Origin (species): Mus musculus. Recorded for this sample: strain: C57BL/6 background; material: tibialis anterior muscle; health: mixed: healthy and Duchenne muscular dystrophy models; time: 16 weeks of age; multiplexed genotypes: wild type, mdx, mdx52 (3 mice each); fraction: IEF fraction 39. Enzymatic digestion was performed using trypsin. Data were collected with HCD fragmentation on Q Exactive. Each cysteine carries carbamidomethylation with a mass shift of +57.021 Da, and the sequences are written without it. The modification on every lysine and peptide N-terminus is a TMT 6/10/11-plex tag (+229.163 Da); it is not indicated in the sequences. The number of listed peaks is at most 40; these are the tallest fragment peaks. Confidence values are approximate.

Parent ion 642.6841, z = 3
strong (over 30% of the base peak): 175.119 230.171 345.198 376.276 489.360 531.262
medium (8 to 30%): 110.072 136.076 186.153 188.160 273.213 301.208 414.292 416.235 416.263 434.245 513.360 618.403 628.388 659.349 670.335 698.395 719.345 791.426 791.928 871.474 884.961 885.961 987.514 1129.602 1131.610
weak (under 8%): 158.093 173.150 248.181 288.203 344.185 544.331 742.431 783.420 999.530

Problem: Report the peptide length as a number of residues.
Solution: 13 residues long.

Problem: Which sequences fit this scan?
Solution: DAN[Deamidated]RLNSGSYELK [0.99]

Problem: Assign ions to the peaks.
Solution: 136.076 -> imm Y; 230.171 -> intact tag; 344.185 -> b4(2+); 345.198 -> b1; 376.276 -> y1; 416.235 -> b2; 489.360 -> y2; 531.262 -> b3; 618.403 -> y3; 670.335 -> b4-NH3; 698.395 -> y10(2+); 719.345 -> b11(2+); 783.420 -> b5-NH3; 791.426 -> y12(2+); 791.928 -> y12(2+) iso1

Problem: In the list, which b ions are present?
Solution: b1, b2, b3, b4 and b11.

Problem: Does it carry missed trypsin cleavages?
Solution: 1 altogether: after R4.